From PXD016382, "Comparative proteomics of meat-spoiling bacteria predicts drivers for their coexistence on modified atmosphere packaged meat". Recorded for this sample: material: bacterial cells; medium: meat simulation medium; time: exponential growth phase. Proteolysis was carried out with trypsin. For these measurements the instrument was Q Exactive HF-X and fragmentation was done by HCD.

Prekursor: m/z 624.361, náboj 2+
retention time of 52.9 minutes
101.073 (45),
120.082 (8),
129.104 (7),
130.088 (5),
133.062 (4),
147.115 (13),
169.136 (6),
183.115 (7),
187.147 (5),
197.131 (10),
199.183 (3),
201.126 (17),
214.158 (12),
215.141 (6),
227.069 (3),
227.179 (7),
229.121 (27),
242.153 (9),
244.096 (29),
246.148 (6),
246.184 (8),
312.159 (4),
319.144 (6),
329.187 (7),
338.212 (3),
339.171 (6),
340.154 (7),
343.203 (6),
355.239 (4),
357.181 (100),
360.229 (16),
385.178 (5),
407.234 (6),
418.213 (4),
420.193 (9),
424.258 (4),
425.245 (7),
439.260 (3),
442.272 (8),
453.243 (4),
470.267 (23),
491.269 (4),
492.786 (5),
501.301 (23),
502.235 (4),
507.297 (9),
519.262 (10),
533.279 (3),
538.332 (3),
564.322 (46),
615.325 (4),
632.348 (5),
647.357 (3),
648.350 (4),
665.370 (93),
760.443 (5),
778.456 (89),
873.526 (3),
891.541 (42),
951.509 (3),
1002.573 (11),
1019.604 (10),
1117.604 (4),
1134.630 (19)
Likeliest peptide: IDQLLTGFNVK
Reliability: very strong, 99%
Elemental formula: C57H94N14O17; Monoisotopic mass: 1246.6921 Da; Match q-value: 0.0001; Stretches of unproven order: none
Annotation:
| m/z | ion |
|---|---|
| 147.12 | y1 |
| 246.18 | y2 |
| 360.23 | y3 |
| 507.30 | y4 |
| 564.32 | y5 |
| 665.37 | y6 |
| 778.46 | y7 |
| 891.54 | y8 |
| 1019.60 | y9 |
| 1134.63 | y10 |
| 229.12 | b2 |
| 357.18 | b3 |
| 470.27 | b4 |
| 129.10 | y1-18 |
| 130.09 | y1-17 |
| 343.20 | y3-17 |
| 647.36 | y6-18 |
| 648.35 | y6-17 |
| 760.44 | y7-18 |
| 873.53 | y8-18 |
| 1002.57 | y9-17 |
| 501.30 | y9-18^2 |
| 1117.60 | y10-17 |
| 339.17 | b3-18 |
| 340.15 | b3-17 |
| 453.24 | b4-17 |
| 201.13 | a2 |
| 329.19 | a3 |
| 442.27 | a4 |
| 187.15 | int LT-28 |
| 197.13 | int LT-18 |
| 199.18 | int LL-28 |
| 214.16 | int QL-28 |
| 215.14 | int LT |
| 227.18 | int LL |
| 242.15 | int QL |
| 244.10 | int DQ |
| 319.14 | int GFN |
| 355.24 | int QLL |
| 418.21 | int GFNV |
| 420.19 | int TGFN |
| 101.07 | immonium Q |
| 120.08 | immonium F |